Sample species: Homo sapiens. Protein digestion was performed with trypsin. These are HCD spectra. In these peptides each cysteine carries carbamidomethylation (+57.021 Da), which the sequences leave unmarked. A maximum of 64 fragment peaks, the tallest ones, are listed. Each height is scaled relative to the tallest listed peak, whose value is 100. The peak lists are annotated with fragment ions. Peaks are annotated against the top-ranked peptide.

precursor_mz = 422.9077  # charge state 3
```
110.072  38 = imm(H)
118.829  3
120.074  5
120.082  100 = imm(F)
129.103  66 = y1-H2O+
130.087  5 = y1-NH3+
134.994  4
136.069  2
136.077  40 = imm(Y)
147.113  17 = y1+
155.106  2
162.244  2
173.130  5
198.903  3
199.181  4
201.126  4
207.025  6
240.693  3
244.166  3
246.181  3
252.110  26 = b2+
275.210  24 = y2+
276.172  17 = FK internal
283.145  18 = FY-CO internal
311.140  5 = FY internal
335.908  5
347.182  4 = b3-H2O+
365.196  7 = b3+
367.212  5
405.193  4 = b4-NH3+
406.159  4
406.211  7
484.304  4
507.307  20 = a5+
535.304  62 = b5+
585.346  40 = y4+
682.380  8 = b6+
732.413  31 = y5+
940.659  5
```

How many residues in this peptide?
A total of 10 residues.

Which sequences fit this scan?
HNLGIFYFKK
Match confidence: 99%

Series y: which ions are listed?
y1, y2, y4 and y5.

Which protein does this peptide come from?
CCR4-NOT transcription complex subunit 10 (CNOT10, Q9H9A5), residues 309 to 318.